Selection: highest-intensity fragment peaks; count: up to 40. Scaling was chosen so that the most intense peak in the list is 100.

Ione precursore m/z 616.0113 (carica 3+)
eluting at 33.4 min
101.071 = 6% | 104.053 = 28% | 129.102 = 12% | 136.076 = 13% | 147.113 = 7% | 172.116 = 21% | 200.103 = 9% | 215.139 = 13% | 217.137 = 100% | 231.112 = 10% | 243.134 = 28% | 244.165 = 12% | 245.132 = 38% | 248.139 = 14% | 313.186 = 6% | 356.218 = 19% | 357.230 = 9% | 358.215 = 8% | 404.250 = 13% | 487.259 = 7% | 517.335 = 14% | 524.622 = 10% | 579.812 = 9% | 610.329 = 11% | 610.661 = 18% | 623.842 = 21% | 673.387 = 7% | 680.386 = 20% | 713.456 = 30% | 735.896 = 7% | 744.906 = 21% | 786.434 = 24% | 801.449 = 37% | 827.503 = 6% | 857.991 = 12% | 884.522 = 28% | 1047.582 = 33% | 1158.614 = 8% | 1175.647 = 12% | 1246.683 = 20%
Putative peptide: MLLEIAQYGNPVLKEK (near certain, 99%)
PTMs: none; Formula: C84H140N20O24S; Intensity explained: 86%; Precursor neutral mass: 1845.012 Da; Stretches of unproven order: P11-V12, K14-E15
Explained peaks:
101.071 = 6% = imm(Q) | 104.053 = 28% = imm(M) | 129.102 = 12% = y1-H2O | 136.076 = 13% = imm(Y) | 147.113 = 7% = y1 | 172.116 = 21% = ? | 200.103 = 9% = int AQ | 215.139 = 13% = int LE-CO | 217.137 = 100% = a2 | 231.112 = 10% = ? | 243.134 = 28% = int LE | 244.165 = 12% = ? | 245.132 = 38% = b2 | 248.139 = 14% = ? | 313.186 = 6% = int IAQ | 356.218 = 19% = int LLE | 357.230 = 9% = y6(2+) | 358.215 = 8% = b3 | 404.250 = 13% = y3 | 487.259 = 7% = b4 | 517.335 = 14% = y4 | 524.622 = 10% = ? | 579.812 = 9% = y10-NH3(2+) | 610.329 = 11% = p-NH3(3+) | 610.661 = 18% = p-NH3(3+) 13C | 623.842 = 21% = y11(2+) | 673.387 = 7% = ? | 680.386 = 20% = y12(2+) | 713.456 = 30% = y6 | 735.896 = 7% = y13-H2O(2+) | 744.906 = 21% = y13(2+) | 786.434 = 24% = ? | 801.449 = 37% = y14(2+) | 827.503 = 6% = y7 | 857.991 = 12% = y15(2+) | 884.522 = 28% = y8 | 1047.582 = 33% = y9 | 1158.614 = 8% = y10-NH3 | 1175.647 = 12% = y10 | 1246.683 = 20% = y11

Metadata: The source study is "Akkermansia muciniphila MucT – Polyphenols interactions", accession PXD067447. Sample species: Akkermansia muciniphila ATCC BAA-835. Recorded for this sample: strain: MucT (ATCC BAA-835); material: cells; medium: basal medium; treatment: vehicle control; time: 21 h. The protease here was trypsin. Precursors were fragmented using HCD; instrument: Orbitrap Exploris 480.